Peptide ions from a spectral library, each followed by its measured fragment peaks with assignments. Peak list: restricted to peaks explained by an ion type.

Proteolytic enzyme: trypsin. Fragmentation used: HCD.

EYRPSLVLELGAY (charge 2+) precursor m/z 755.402
129.065 9 int(GA)
136.075 48 immonium Y
143.117 9 int(LG-CO)
167.080 5 int(PS-H2O)
171.112 23 int(LG)
182.081 100 y1
185.091 6 int(PS)
185.164 8 int(LV-CO)
201.123 4 int(SL)
213.159 8 int(LV)
215.138 14 int(LE-CO)
225.122 17 int(LE-H2O)
242.149 15 int(LGA)
243.133 27 int(LE)
253.117 26 y2
280.164 7 int(PSL-H2O)
282.144 4 int(ELG-H2O)
298.175 6 int(PSL)
300.154 4 int(ELG)
310.139 5 y3
397.243 4 int(PSLV)
423.225 10 y4
449.212 11 b3
479.770 11 b8++
544.292 9 b9++
718.387 6 a6
728.370 7 b6-H2O
746.381 15 b6
817.454 11 a7
827.437 12 b7-H2O
845.448 50 b7
930.538 10 a8
940.524 5 b8-H2O
958.532 28 b8
1059.583 8 a9
1069.563 6 b9-H2O
1087.574 48 b9
1257.679 5 b11
Conf.: firm